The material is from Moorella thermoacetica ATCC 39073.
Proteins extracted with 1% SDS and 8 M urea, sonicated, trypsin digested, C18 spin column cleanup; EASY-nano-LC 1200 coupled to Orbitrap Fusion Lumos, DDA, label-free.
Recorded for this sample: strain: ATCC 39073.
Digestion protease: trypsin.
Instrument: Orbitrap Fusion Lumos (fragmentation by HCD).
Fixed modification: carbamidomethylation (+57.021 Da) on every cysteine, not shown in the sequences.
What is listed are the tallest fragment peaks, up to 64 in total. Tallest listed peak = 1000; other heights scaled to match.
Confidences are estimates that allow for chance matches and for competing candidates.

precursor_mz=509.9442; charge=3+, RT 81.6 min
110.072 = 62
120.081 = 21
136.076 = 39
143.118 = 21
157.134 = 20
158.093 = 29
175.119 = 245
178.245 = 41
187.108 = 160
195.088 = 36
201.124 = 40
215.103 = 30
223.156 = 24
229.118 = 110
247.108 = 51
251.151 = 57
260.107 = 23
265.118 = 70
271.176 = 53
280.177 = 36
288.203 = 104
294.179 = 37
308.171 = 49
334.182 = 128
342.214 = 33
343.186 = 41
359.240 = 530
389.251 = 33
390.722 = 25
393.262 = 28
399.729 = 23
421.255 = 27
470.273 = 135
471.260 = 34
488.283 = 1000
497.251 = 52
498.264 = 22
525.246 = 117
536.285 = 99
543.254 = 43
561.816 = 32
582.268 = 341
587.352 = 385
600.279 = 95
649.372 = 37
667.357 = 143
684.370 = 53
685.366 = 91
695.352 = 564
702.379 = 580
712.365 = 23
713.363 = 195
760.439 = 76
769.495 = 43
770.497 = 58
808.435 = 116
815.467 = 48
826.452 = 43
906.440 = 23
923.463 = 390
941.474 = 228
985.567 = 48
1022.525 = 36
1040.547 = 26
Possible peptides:
  EYLHGLIDVEALR (0.99)
Modifications: none
Formula: C69H110N18O21
Theoretical neutral mass: 1526.8093 Da
Bonds covered: 10 of 12
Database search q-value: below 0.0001
Stretches of unproven order: E1-L3
Annotation: immonium H (110.072), immonium Y (136.076), y1-NH3 (158.093), y1 (175.119), internal DV-CO (187.108), internal HG (195.088), internal ID-CO (201.124), internal DV (215.103), internal LH-CO (223.156), internal ID (229.118), internal LH (251.151), a2 (265.118), y2-NH3 (271.176), y2 (288.203), y5²⁺ (294.179), internal LHG (308.171), y3-NH3 (342.214), y3 (359.240), internal LHGL (421.255), y4-H2O (470.273), y4-NH3 (471.260), y4 (488.283), b4-H2O (525.246), b4 (543.254), y10²⁺ (561.816), b5-H2O (582.268), y5 (587.352), b5 (600.279), y6-H2O (684.370), a6 (685.366), b6-H2O (695.352), y6 (702.379), b6 (713.363), b7-H2O (808.435), y7 (815.467), b7 (826.452), b8-H2O (923.463), b8 (941.474), y9 (985.567), b9-H2O (1022.525), b9 (1040.547)